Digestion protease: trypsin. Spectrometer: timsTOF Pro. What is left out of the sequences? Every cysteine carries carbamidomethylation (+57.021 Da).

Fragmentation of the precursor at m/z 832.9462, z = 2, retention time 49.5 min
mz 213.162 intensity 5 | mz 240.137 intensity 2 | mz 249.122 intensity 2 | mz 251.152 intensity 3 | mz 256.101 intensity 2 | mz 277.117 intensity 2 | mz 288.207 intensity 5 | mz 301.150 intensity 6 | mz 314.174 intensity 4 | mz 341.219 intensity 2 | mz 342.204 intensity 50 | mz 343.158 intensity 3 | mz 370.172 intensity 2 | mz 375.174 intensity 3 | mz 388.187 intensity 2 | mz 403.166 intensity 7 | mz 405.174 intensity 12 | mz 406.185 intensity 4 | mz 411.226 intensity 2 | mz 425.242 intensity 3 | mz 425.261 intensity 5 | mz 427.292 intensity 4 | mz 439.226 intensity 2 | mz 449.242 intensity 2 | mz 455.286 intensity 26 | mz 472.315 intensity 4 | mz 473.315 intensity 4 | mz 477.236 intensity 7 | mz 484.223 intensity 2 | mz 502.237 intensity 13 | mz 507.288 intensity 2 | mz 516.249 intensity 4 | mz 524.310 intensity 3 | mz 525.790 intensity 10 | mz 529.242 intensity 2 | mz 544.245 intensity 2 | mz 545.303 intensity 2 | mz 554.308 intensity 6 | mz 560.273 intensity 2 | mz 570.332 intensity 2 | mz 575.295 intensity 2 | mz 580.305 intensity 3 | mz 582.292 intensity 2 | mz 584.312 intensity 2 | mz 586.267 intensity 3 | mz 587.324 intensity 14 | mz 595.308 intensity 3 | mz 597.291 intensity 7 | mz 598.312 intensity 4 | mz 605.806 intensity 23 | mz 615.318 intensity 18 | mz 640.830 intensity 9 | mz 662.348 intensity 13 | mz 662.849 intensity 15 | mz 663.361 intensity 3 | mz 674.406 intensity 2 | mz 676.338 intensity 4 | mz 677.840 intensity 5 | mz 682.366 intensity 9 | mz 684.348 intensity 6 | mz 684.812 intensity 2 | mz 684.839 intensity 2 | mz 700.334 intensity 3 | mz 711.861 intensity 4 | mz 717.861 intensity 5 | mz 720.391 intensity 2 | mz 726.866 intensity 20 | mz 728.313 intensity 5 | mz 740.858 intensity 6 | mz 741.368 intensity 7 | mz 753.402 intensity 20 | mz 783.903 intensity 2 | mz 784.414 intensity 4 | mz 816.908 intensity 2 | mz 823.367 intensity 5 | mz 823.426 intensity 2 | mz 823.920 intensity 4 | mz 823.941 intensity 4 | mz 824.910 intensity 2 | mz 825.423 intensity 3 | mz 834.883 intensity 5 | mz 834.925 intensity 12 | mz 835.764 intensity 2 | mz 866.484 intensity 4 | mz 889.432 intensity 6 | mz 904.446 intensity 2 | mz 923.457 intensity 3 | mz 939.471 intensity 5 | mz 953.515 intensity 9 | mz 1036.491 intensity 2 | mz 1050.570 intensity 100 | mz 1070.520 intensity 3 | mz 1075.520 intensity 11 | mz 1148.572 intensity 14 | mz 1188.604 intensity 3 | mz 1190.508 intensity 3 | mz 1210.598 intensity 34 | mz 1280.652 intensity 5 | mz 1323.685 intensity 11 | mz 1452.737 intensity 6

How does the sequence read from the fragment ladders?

For the precursor at m/z 832.9462 in charge state 2+, the neutral mass is 1663.878 Da.

y ions, from the C-terminus, starting at water plus a proton (19.018):
y2 288.207: +269.189 = a gap that could be L/I + R
y3 425.261: +137.054 = H
y4 554.308: +129.047 = E
y5 682.366: +128.058 = Q
y6 753.402: +71.036 = A
y7 866.484: +113.082 = L/I
y8 953.515: +87.031 = S
y9 1050.570: +97.055 = P
y10 1210.598: +160.028 = C(+57.02)
y11 1323.685: +113.087 = L/I
y12 1452.737: +129.052 = E
From the end of the y ladder to the whole peptide (MH+): 212.15 = a gap that could be L/I + V

The b series goes from the N-terminus, and its starting value is a proton (1.007):
b2 213.162: +212.155 = a gap that could be L/I + V
b3 342.204: +129.042 = E
b4 455.286: +113.082 = L/I
b5 615.318: +160.032 = C(+57.02)

So far the sequence reads (212.155 Da)ELCPSLAQEH(269.189 Da), with masses in place of the unread parts. Any L could be I.

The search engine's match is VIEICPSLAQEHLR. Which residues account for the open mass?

212.155: VI, 212.152 by calculation
269.189: LR, 269.185 by calculation
The whole peptide comes to 1663.872 Da, against 1663.878 measured.

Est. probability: 0.99
Fragment annotation: 213.162 (b2+); 251.152 (int(HL)); 288.207 (y2+); 342.204 (b3+); 403.166 (int(EIC)); 425.261 (y3+); 427.292 (a4+); 455.286 (b4+); 516.249 (int(IEIC)); 525.790 (y9++); 554.308 (y4+); 587.324 (a5+); 597.291 (y10-NH3++); 605.806 (y10++); 615.318 (b5+); 662.348 (y11++); 662.849 (y11++ isotope); 682.366 (y5+); 717.861 (y12-H2O++); 726.866 (y12++); 753.402 (y6+); 823.941 (precursor-H2O++); 866.484 (y7+); 953.515 (y8+); 1050.570 (y9+); 1210.598 (y10+); 1323.685 (y11+); 1452.737 (y12+)